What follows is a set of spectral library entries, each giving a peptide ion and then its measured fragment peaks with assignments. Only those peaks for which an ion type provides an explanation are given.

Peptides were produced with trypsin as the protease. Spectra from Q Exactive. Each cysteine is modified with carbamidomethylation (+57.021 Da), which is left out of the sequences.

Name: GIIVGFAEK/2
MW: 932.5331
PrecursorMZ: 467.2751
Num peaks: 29
102.055 2 E immonium
120.081 47 F immonium
129.102 30 y_1-H2O
130.086 12 y_1-NH3
143.118 100 a_2
147.113 21 y_1
157.097 2 VG internal
171.113 25 b_2
177.103 7 GF-CO internal
185.165 22 IV-CO internal
191.118 2 FA-CO internal
201.087 13 AE internal
205.097 15 GF internal
213.161 12 IV internal
219.114 2 FA internal
258.145 17 y_2-H2O
270.181 8 IVG internal
276.134 10 GFA internal
276.156 11 y_2
284.197 12 b_3
304.166 14 VGF internal
347.193 26 y_3
375.201 3 VGFA internal
405.176 4 GFAE internal
476.249 5 y_4-H2O
494.261 4 y_4
551.282 62 y_5
650.352 44 y_6
763.427 7 y_7
Confidence: 99%

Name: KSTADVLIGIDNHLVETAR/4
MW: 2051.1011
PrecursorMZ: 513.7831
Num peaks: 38
102.055 6 E immonium
110.072 58 H immonium
112.087 5 R-NH3 immonium
143.118 57 IG-CO internal
158.092 8 y_1-NH3
171.113 21 IG internal
175.119 39 y_1
185.165 8 VL-CO internal
199.181 44 LI-CO internal
213.160 5 VL internal
223.156 5 HL-CO internal
227.176 5 LI internal
229.117 8 ID internal
246.155 11 y_2
251.150 5 HL internal
252.109 10 NH internal
288.118 7 TAD internal
347.204 26 y_3
367.138 7 DNH internal
413.234 36 y_7++
461.747 7 y_8-NH3++
476.245 29 y_4
485.232 19 b_5-H2O
503.243 39 b_5
527.768 13 y_9++
575.316 87 y_5
584.304 21 y_10++
602.316 81 b_6
669.363 30 y_12++
671.370 11 y_6-NH3
687.406 11 a_7
688.400 65 y_6
697.395 8 b_7-H2O
715.397 43 b_7
825.452 28 y_7
1054.513 23 y_9
1207.605 48 y_11-NH3
1224.638 100 y_11
Confidence: 99%

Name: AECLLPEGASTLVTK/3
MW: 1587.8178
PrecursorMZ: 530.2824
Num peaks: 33
102.056 37 E immonium
129.103 35 y_1-H2O
130.087 20 y_1-NH3
133.043 51 C(cam) immonium
147.113 40 y_1
173.093 26 a_2
201.088 30 b_2
230.150 12 y_2-H2O
248.161 57 y_2
284.125 22 PEG internal
284.161 24 STL-H2O internal
302.172 11 STL internal
314.208 7 TLV internal
333.123 8 a_3
347.230 26 y_3
355.161 9 PEGA internal
361.118 100 b_3
385.155 8 ECL-H2O internal
387.207 21 CLL internal
401.242 3 STLV internal
403.167 4 ECL internal
446.206 7 a_4
460.312 15 y_4
474.205 33 b_4
501.776 4 y_10++
561.361 12 y_5
587.285 21 b_5
648.392 28 y_6
776.453 45 y_8
887.482 5 y_9-H2O
905.491 12 y_9
984.534 6 y_10-H2O
1002.537 5 y_10
Confidence: 99%

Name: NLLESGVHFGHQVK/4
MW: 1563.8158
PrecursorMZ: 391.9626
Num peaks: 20
101.071 14 Q immonium
102.056 10 E immonium
110.072 100 H immonium
120.081 38 F immonium
130.087 40 y_1-NH3
147.113 60 y_1
200.140 61 a_2
226.117 11 SGV-H2O internal
244.130 12 SGV internal
246.182 9 y_2
323.148 10 GHQ internal
342.157 7 HFG internal
356.229 7 y_3-H2O
357.214 15 y_3-NH3
381.191 5 SGVH internal
479.215 5 HFGH internal
504.773 4 y_9++
568.321 15 y_5
715.390 17 y_6
1095.576 6 y_10
Confidence: 99%

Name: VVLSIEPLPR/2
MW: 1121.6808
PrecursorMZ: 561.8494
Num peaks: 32
112.087 2 R-NH3 immonium
158.092 1 y_1-NH3
171.149 93 a_2
173.128 10 LS-CO internal
175.119 6 y_1
183.112 1 LS-H2O internal
183.149 2 PL-CO internal
185.165 5 VL-CO internal
199.144 53 b_2
201.124 12 LS internal
211.144 1 PL internal
213.159 1 VL internal
215.139 6 IE-CO internal
243.133 3 IE internal
255.145 27 y_2-NH3
272.172 13 y_2
312.154 2 SIE-H2O internal
312.226 1 b_3
330.166 2 SIE internal
340.187 2 IEP internal
381.249 6 b_4-H2O
399.259 2 b_4
443.248 3 LSIE internal
465.279 5 y_4-NH3
482.309 89 y_4
593.340 5 y_5-H2O
594.330 4 y_5-NH3
611.353 21 y_5
724.433 21 y_6
811.468 71 y_7
906.543 3 y_8-H2O
924.550 100 y_8
Confidence: 99%

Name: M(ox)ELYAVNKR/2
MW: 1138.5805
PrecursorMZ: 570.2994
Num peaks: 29
102.056 2 E immonium
112.088 2 R-NH3 immonium
136.076 24 Y immonium
158.093 2 y_1-NH3
175.120 34 y_1
207.113 2 YA-CO internal
213.087 10 b_2-CH4SO
235.108 4 YA internal
243.146 4 NK internal
249.091 26 a_2
249.160 4 LY-CO internal
259.075 12 b_2-H2O
277.086 28 b_2
277.156 3 LY internal
286.186 3 y_2-NH3
294.184 2 y_5++
303.213 4 y_2
326.172 19 b_3-CH4SO
348.194 3 LYA internal
375.717 3 y_6++
390.171 22 b_3
400.230 7 y_3-NH3
417.260 6 y_3
516.326 17 y_4
587.364 53 y_5
733.401 7 y_6-NH3
750.427 100 y_6
863.512 51 y_7
992.556 5 y_8
Confidence: 99%